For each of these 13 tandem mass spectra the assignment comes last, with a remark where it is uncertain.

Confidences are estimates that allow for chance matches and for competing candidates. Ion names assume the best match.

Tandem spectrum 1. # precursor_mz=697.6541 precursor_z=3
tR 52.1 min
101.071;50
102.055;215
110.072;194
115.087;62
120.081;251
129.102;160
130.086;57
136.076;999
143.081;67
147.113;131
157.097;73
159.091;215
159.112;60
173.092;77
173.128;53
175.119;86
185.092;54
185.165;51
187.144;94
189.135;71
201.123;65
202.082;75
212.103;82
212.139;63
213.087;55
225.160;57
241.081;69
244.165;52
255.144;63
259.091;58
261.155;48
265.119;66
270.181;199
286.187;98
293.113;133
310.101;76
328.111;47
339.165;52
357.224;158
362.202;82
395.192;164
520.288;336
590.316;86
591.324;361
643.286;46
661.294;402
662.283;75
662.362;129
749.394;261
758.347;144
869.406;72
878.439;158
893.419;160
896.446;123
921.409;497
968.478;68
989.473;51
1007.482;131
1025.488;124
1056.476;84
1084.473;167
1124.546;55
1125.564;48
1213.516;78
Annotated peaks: y1 (189.135); y2 (286.187); y3 (357.224); y4 (520.288); y5 (591.324); y6 (662.362); y7 (749.394); y8 (878.439); y9 (1007.482); b5 (661.294); b6 (758.347); b7 (921.409); b8 (1084.473); b9 (1213.516); y9-H2O (989.473); b5-H2O (643.286); a7 (893.419); a8 (1056.476); int AA-CO (115.087); int AA (143.081); int DP-CO (185.092); int DP (213.087); int EE-H2O (241.081); int EE (259.091); int EY-CO (265.119); int EY (293.113); Imm-E (102.055); Imm-Y (136.076)
Candidate sequences: {"RPEYDPYYEESAAYAPR(me)": "85%"}
Modified residues: methylation on R17; Mass error: +1.1 ppm; Share of listed intensity explained: 61%; Protein match: RNA-binding protein spenito (nito, Q7KMJ6)

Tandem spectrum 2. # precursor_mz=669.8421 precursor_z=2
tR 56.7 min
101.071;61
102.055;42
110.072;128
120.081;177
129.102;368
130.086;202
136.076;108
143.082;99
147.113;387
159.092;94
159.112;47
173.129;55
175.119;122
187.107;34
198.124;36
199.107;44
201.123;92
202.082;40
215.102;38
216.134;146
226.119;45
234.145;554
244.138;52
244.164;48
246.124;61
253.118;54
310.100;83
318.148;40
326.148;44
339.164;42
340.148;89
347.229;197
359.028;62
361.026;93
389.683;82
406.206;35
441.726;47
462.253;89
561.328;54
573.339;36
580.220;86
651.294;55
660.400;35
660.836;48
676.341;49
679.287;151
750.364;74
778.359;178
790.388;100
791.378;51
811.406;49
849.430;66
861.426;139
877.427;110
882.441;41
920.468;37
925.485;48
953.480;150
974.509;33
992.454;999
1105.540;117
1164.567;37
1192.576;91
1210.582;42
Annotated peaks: y1 (147.113); y2 (234.145); y4 (462.253); y5 (561.328); y6 (676.341); y7 (791.378); y1-H2O (129.102); y1-NH3 (130.086); y2-H2O (216.134); precursor-NH3++ (660.836); Imm-E (102.055); Imm-F (120.081)
Candidate sequences: {"KRFDDDVVESK picked at isotope +1": "99%"}
Modified residues: none; Share of listed intensity explained: 31%

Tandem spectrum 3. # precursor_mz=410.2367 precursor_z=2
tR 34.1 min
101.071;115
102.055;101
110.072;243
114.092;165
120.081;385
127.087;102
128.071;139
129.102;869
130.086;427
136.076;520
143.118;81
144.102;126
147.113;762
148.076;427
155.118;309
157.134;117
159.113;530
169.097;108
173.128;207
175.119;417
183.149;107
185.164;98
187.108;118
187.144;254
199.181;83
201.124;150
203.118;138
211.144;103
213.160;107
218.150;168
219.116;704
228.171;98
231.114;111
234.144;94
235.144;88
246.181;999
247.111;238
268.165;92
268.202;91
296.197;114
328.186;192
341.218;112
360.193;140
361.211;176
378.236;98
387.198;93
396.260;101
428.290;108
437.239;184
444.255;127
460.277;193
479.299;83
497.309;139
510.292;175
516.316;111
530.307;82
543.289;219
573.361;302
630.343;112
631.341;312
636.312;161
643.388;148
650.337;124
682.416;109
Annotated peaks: y1 (147.113); y2 (218.150); b2 (201.124); b4 (444.255); y1-H2O (129.102); y1-NH3 (130.086); a2 (173.128)
Candidate sequences: {"LSSRASAK": "30%"}

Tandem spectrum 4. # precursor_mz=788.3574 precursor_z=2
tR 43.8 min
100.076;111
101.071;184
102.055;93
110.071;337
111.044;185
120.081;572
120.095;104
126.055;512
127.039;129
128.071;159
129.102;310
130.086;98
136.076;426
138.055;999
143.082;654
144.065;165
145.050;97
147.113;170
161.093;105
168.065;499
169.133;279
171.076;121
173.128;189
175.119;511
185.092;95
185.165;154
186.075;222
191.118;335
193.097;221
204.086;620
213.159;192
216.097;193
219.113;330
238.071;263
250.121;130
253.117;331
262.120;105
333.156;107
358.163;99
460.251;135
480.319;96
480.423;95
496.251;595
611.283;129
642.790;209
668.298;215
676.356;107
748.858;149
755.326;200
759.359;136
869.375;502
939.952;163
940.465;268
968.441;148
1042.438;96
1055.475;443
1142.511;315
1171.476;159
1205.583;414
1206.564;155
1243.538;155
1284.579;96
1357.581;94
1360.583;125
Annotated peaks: y1 (175.119); y4 (496.251); y5 (611.283); y6 (668.298); y7 (755.326); y8 (869.375); y9 (968.441); y10 (1055.475); y11 (1142.511); b2 (219.113); b3 (333.156); a2 (191.118); Imm-F (120.081)
Candidate sequences: {"AFNTSSVNSGN(deam)SFSR": "99%"}
Modified residues: deamidation on N11; Mass error: +2.6 ppm; Share of listed intensity explained: 28%; Protein match: Lamin-B receptor (LBR, Q8MLV1)

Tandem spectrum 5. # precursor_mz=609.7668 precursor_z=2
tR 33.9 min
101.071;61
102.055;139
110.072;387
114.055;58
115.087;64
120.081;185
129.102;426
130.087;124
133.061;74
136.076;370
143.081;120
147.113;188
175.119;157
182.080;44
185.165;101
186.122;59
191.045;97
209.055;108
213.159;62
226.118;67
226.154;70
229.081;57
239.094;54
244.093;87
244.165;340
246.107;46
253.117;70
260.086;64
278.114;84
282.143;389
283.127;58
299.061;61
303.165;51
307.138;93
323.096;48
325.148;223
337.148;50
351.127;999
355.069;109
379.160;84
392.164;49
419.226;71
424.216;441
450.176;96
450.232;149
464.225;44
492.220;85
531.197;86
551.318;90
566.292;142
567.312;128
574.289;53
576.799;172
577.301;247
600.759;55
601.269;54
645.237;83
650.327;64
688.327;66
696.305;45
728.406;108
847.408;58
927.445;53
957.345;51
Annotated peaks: y1 (147.113); y2 (244.165); y5 (574.289); b2 (209.055); b4 (323.096); b6 (531.197); b7 (645.237); y1-H2O (129.102); y1-NH3 (130.087); y2-H2O (226.154); b2-H2O (191.045); b10-H2O (957.345); precursor-H2O++ (600.759); Imm-H (110.072)
Candidate sequences: {"EGGGAHNWGSPK and a sodium ion in place of a proton (+21.982 Da), position not fixed by the fragments": "90%"}

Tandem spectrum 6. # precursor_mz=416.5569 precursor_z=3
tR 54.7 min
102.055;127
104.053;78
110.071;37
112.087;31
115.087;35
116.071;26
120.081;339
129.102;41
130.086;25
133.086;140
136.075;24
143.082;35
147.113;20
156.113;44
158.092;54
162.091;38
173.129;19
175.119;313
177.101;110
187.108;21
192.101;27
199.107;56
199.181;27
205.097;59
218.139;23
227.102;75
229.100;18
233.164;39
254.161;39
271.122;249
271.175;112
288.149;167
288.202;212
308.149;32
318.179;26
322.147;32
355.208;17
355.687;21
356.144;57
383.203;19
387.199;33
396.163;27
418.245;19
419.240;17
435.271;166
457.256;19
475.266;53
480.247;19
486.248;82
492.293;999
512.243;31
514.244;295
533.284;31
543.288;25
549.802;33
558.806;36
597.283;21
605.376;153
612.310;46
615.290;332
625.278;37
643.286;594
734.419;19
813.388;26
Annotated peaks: y1 (175.119); y2 (288.202); y3 (435.271); y3++ (218.139); y4 (492.293); y5 (605.376); y6 (734.419); y9++ (558.806); b2 (288.149); b4 (514.244); b5 (643.286); b5++ (322.147); b7 (813.388); y1-NH3 (158.092); y2-NH3 (271.175); y3-NH3 (418.245); y4-NH3 (475.266); y9-H2O++ (549.802); b2-NH3 (271.122); b5-H2O (625.278); a4 (486.248); a5 (615.290); int GF-CO (177.101); int PE-CO (199.107); int GF (205.097); int PE (227.102); int RP (254.161); int LGF (318.179); int PEE (356.144); int RPE (383.203); int RPEE (512.243); Imm-E (102.055); Imm-M (104.053); Imm-R-NH3 (112.087); Imm-F (120.081)
Candidate sequences: {"MRPEELGFLR": "99%"}
Modified residues: none; Mass error: -0.3 ppm; Share of listed intensity explained: 85%; Protein match: Probable ATP-dependent RNA helicase pitchoune (pit, Q9VD51); Termini: one end was not made by the enzyme

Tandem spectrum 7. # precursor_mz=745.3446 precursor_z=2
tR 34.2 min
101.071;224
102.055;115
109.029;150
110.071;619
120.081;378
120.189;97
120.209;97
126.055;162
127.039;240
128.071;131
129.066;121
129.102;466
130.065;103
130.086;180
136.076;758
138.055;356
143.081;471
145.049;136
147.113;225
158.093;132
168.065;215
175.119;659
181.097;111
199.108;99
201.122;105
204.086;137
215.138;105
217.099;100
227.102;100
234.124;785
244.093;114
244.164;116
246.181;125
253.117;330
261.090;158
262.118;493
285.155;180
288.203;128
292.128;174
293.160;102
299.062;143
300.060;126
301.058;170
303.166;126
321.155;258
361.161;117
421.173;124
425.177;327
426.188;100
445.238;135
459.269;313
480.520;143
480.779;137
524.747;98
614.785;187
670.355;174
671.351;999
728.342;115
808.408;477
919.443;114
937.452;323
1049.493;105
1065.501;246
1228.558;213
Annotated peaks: y1 (175.119); y4 (459.269); y6 (671.351); y7 (808.408); y8 (937.452); y9 (1065.501); y10 (1228.558); y10++ (614.785); b2 (262.118); b3 (425.177); y1-NH3 (158.093); y8-H2O (919.443); y9-NH3++ (524.747); a2 (234.124); int VAN (285.155); int YQ (292.128); int YQE (421.173); Imm-Q (101.071); Imm-E (102.055); Imm-H (110.071); Imm-F (120.081); Imm-Y (136.076)
Candidate sequences: {"NFYQEHPN(deam)VANR": "85%", "NFYQEHPNVAN(deam)R": "15%"}
The doubt is over which residue is modified.
Modified residues: deamidation on N8; Mass error: +0.0 ppm; Share of listed intensity explained: 54%; Protein match: ATP-dependent RNA helicase p62 (Rm62, P19109)

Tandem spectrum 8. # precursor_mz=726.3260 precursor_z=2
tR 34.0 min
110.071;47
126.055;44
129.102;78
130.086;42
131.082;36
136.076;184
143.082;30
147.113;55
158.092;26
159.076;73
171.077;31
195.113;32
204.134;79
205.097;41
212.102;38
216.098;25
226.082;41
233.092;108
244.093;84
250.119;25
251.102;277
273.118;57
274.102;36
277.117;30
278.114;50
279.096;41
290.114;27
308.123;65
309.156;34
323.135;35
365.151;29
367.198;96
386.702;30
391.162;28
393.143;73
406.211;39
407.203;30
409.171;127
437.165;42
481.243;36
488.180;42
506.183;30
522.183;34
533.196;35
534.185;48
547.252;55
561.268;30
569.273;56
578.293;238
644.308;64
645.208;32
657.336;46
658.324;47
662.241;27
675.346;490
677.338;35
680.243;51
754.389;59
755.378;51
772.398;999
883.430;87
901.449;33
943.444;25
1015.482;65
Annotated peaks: y1 (147.113); y2 (204.134); y3 (367.198); y4 (481.243); y5 (578.293); y6 (675.346); y7 (772.398); y7++ (386.702); y8 (901.449); y9 (1015.482); b2 (159.076); b3 (274.102); b4 (437.165); y1-H2O (129.102); y1-NH3 (130.086); y5-NH3 (561.268); y6-NH3 (658.324); y7-NH3 (755.378); y8-H2O (883.430); b5-H2O (533.196); b5-NH3 (534.185); b6-H2O (662.241); a2 (131.082); a4 (409.171); int PP (195.113); int PN (212.102); int NE-CO (216.098); int NE-H2O (226.082); int NE (244.093); int YN-CO (250.119); int N(deam)Y-CO (251.102); int YN (278.114); int N(deam)Y (279.096); int PPN (309.156); int N(deam)YN (393.143); int PPPN (406.211); int N(deam)YNE (522.183); int PPPNY (569.273); Imm-Y (136.076)
Candidate sequences: {"TGN(deam)YNEPPPNYGK": "98%"}
Modified residues: deamidation on N3; Mass error: +0.7 ppm; Share of listed intensity explained: 79%; Protein match: RNA-binding protein cabeza (caz, Q27294)

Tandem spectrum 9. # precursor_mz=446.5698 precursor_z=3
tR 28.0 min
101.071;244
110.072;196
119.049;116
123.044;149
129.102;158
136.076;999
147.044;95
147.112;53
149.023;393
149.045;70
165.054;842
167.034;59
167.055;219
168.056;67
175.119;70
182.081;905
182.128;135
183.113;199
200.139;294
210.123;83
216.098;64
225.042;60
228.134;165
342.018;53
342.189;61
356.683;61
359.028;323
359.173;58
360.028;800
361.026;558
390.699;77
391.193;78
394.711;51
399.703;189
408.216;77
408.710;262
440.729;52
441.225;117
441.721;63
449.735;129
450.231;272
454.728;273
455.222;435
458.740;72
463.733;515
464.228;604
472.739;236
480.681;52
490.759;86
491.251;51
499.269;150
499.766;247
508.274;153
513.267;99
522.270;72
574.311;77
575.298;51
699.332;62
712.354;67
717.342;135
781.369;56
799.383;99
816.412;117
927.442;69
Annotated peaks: y1 (182.081); b2 (228.134); b7 (816.412); b7++ (408.710); b8++ (472.739); b9++ (522.270); b2-H2O (210.123); b5-H2O (574.311); b5-NH3 (575.298); b6-NH3 (712.354); b6-NH3++ (356.683); b7-NH3 (799.383); b7-H2O++ (399.703); b8-NH3 (927.442); b8-H2O++ (463.733); b8-NH3++ (464.228); b9-H2O++ (513.267); a1 (101.071); a2 (200.139); int SQ (216.098); Imm-H (110.072); Imm-Y (136.076)
Candidate sequences: {"QVVQHHSQVIY": "99%"}
Modified residues: none; Mass error: -0.9 ppm; Share of listed intensity explained: 43%; Protein match: Small ribosomal subunit protein eS25 (RpS25, P48588); Termini: one end was not made by the enzyme

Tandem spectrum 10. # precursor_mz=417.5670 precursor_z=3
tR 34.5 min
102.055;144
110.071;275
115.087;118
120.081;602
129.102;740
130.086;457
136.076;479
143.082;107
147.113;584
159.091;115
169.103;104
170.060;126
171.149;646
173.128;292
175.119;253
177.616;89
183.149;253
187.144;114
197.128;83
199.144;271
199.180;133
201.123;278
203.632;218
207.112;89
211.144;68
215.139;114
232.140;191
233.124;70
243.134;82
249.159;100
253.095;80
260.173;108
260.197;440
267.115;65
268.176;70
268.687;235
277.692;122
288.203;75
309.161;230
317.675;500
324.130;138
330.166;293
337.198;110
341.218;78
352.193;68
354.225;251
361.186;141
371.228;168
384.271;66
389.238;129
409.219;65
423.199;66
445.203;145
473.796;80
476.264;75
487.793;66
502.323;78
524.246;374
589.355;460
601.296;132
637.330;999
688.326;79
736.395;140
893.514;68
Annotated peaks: y1 (147.113); y2 (260.197); y3 (389.238); y4 (502.323); y5 (589.355); y1-H2O (129.102); y1-NH3 (130.086); y3-H2O (371.228); b2-NH3 (268.176); b3-H3PO4 (354.225); b3-H3PO4++ (177.616); b8-H3PO4 (893.514); int SIE (330.166); Imm-E (102.055)
Candidate sequences: {"KRS(ph)PISIEIK": "95%"}
Modified residues: phosphorylation on S3; Mass error: -0.3 ppm; Share of listed intensity explained: 30%

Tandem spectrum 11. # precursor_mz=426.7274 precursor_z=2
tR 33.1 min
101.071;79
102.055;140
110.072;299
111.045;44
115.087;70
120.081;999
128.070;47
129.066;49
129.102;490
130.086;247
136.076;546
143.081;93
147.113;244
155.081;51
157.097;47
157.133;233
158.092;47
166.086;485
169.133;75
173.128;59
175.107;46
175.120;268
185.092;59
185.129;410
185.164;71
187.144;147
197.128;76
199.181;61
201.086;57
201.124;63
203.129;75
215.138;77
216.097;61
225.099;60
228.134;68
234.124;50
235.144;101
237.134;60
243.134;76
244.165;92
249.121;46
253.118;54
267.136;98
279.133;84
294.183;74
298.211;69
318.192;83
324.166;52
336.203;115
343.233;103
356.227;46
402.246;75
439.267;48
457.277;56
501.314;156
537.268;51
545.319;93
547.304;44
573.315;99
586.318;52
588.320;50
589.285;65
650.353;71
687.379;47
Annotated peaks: y1 (166.086); y2 (267.136); b3 (356.227); b4 (457.277); b5 (586.318); b6 (687.379); y2-H2O (249.121); b4-H2O (439.267); Imm-E (102.055); Imm-F (120.081)
Candidate sequences: {"KLNTETF": "40%"}

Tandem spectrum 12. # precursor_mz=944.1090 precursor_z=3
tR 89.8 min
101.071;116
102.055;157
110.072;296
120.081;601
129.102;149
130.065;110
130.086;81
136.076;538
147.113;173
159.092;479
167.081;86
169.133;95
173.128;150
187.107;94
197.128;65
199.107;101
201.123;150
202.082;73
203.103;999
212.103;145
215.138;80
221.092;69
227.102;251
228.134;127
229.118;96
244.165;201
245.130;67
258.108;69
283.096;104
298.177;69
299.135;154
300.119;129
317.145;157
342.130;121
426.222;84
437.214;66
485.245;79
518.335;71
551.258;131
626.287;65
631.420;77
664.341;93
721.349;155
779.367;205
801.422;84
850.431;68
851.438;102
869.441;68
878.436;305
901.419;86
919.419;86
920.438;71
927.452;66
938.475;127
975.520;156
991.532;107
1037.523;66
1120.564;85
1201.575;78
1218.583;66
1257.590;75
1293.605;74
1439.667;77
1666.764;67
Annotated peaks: y1 (147.113); y21++ (1257.590); b2 (203.103); b3 (317.145); y1-H2O (129.102); y1-NH3 (130.086); y11-NH3 (1293.605); b3-H2O (299.135); b3-NH3 (300.119); int PIS (298.177); Imm-Q (101.071); Imm-E (102.055); Imm-F (120.081)
Candidate sequences: {"TTNNLNEEFITNERD(-h2o)NQNQPISEK": "15%", "TTNNLNEEFITNERDNQNQPISE(-h2o)K": "5%", "TTNNLNEEFITNERDNQNQPIS(-h2o)EK": "5%"}
The doubt is over which residue is modified.

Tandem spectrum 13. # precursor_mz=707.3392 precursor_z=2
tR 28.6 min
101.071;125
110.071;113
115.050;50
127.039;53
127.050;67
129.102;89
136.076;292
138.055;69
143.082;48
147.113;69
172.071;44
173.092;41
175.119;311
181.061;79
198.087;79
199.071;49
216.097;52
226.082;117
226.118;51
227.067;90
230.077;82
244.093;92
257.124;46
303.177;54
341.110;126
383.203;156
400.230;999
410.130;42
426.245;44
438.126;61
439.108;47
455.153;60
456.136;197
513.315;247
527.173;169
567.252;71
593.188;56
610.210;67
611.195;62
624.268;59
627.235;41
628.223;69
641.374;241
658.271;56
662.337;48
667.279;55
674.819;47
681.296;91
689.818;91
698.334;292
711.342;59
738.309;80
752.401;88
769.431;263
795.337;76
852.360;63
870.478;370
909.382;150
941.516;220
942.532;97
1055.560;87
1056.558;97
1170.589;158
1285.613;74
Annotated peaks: y1 (175.119); y2 (303.177); y3 (400.230); y4 (513.315); y5 (641.374); y6 (769.431); y7 (870.478); y8 (941.516); y9 (1055.560); y10 (1170.589); y11 (1285.613); b2 (244.093); y3-NH3 (383.203); y6-NH3 (752.401); b2-H2O (226.082); b2-NH3 (227.067); b3-H2O (341.110); b4-H2O (455.153); b4-NH3 (456.136); b5-NH3 (527.173); b6-H2O (627.235); b6-NH3 (628.223); a1 (101.071); a2 (216.097); precursor-H2O++ (698.334); int AT (173.092); int PQ (226.118); int N(deam)N (230.077); int QQ (257.124); y9 isotope (1056.558)
Candidate sequences: {"QDN(deam)NATQQLPQR": "60%", "QDNN(deam)ATQQLPQR": "40%"}
The doubt is over which residue is modified.

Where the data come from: Species of origin: Drosophila melanogaster. Digest: trypsin. The instrument was Q Exactive, and the fragmentation method was HCD.